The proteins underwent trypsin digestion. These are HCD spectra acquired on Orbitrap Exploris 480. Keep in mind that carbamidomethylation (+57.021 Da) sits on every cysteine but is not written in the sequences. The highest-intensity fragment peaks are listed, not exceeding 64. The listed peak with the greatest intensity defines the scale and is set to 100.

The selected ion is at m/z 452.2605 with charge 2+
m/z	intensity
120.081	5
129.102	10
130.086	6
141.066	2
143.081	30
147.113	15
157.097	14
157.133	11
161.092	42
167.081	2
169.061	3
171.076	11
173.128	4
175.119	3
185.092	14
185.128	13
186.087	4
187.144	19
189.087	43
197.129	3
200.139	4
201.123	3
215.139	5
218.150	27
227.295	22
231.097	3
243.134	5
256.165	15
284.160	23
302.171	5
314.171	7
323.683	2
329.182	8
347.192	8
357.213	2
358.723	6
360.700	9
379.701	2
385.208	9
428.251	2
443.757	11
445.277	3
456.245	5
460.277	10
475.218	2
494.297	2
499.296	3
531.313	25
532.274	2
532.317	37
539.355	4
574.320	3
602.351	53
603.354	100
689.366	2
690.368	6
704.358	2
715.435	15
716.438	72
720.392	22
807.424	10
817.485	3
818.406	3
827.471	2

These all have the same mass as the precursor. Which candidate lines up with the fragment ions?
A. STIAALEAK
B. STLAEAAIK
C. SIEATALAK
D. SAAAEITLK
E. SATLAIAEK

Which one? A, STIAALEAK. In terms of matched b and y ions, the counts are 9 for A, 6 for B, 3 for C, 1 for D and 4 for E.

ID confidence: very strong
Peaks accounted for: 147.113 -> y1, 218.150 -> y2, 347.192 -> y3, 460.277 -> y4, 531.313 -> y5, 602.351 -> y6, 715.435 -> y7, 189.087 -> b2, 302.171 -> b3, 129.102 -> y1-H2O, 130.086 -> y1-NH3, 200.139 -> y2-H2O, 201.123 -> y2-NH3, 329.182 -> y3-H2O, 171.076 -> b2-H2O, 284.160 -> b3-H2O, 161.092 -> a2, 256.165 -> internal-IAA, 314.171 -> internal-ALE, 357.213 -> internal-TIAA, 385.208 -> internal-AALE